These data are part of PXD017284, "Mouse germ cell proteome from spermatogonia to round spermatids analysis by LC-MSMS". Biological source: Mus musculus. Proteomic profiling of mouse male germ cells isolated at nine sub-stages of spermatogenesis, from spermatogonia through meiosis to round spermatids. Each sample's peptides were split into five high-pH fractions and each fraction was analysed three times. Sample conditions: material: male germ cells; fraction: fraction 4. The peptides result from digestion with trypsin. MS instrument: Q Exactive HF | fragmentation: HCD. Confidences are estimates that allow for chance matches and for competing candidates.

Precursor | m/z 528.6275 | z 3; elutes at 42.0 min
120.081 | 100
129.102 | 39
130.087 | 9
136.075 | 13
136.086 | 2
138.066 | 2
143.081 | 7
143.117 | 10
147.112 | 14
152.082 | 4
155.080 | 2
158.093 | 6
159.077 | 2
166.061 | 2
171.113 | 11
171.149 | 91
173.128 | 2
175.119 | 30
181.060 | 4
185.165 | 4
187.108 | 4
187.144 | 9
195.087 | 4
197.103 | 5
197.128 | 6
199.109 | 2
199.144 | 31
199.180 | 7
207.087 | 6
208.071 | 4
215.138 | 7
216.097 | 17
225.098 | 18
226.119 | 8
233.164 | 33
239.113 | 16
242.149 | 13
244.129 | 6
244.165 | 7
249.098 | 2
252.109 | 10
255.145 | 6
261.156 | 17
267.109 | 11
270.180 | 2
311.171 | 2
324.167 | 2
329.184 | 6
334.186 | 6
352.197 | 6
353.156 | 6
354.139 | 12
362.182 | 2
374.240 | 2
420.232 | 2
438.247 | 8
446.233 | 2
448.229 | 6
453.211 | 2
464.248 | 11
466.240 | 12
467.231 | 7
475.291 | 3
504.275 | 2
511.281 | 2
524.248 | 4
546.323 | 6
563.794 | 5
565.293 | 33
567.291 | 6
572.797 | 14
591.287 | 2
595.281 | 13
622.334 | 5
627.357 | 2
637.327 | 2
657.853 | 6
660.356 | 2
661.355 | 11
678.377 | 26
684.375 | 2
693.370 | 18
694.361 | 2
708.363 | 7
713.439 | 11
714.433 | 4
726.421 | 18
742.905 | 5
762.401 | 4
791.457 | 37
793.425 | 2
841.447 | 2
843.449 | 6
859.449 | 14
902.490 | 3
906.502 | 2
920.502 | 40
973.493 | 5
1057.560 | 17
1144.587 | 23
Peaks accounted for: 175.119 (y1 +R), 464.248 (y4 +STT), 565.293 (y5 +T), 678.377 (y6 +I), 791.457 (y7 +L), 920.502 (y8 +E), 1057.560 (y9 +H), 1144.587 (y10 +S), 572.797 (y10(2+)), 622.334 (y11(2+) +V), 657.853 (y12(2+) +A), 693.370 (y13(2+) +A), 742.905 (y14(2+) +V), 199.144 (b2 +VV), 270.180 (b3 +A), 793.425 (b8), 906.502 (b9 +L), 158.093 (y1-NH3), 446.233 (y4-H2O), 661.355 (y6-NH3), 902.490 (y8-H2O), 563.794 (y10-H2O(2+)), 171.149 (a2), 242.149 (VAA internal), 324.167 (VSH internal), 329.184 (AAVS internal), 354.139 (SHE internal), 453.211 (VSHE internal)
Leading candidate: VVAAVSHELITSTTR
Probability: 99%
Modifications: none
Calculated mass: 1582.8679 Da
Mass error: -4.5 ppm
Bonds covered: 12 of 14
Neutral mass: 1582.861 Da
Residues whose order the peaks leave open: S12-T14